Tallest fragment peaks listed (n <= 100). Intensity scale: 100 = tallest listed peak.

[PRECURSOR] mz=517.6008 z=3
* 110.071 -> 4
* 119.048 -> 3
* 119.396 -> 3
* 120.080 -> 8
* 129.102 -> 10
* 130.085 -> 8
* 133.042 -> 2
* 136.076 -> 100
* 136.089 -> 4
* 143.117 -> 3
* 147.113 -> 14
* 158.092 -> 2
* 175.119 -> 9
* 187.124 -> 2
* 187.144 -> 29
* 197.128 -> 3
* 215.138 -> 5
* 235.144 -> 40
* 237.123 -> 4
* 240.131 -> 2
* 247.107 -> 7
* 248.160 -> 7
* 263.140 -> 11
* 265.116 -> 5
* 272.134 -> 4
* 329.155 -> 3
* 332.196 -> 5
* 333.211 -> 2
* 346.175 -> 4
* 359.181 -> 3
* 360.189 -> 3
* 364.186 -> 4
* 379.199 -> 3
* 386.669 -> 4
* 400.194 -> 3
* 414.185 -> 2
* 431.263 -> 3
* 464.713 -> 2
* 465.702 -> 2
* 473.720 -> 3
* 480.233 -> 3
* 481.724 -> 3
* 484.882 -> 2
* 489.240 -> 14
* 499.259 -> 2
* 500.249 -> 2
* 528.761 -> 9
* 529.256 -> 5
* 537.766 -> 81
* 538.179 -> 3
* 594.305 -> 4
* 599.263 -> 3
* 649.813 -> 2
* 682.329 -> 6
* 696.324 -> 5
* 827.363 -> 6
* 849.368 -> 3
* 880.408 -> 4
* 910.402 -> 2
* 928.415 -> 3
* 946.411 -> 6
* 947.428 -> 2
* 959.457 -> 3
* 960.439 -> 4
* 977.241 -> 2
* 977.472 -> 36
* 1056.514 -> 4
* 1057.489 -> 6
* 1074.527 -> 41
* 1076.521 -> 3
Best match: VYTLPPSREEMTK (confidence 99%)
Chemical formula: C68H111N17O22S
Calculated monoisotopic mass: 1549.7810 Da
Peaks accounted for: immonium Y at 136.076, y9(2+) at 537.766, y9 at 1074.527, a2 at 235.144, y8 at 977.472, int. TL-CO at 187.144, y1 at 147.113, y8(2+) at 489.240, b2 at 263.140, y1-H2O at 129.102, y9-H2O(2+) at 528.761, y1-NH3 at 130.085, int. YT-H2O at 247.107, y2 at 248.160, y9-NH3 at 1057.489, int. YT at 265.116, y9-NH3(2+) at 529.256, int. TL at 215.138, b3-H2O at 346.175, y7 at 880.408, int. YT-CO at 237.123, y8-NH3 at 960.439, y10(2+) at 594.305, b3 at 364.186, y9-H2O at 1056.514, y3 at 379.199, y8-H2O at 959.457, int. TL-H2O at 197.128, y8-H2O(2+) at 480.233

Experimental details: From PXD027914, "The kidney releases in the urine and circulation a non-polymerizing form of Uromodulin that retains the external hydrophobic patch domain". The biological source of the sample is Homo sapiens. Sample details: material: urine; method: Orbitrap Exploris 480, FAIMS 3 compensation voltages, 180 min gradient. Proteins were cut into peptides with trypsin. Method used for fragmentation: HCD.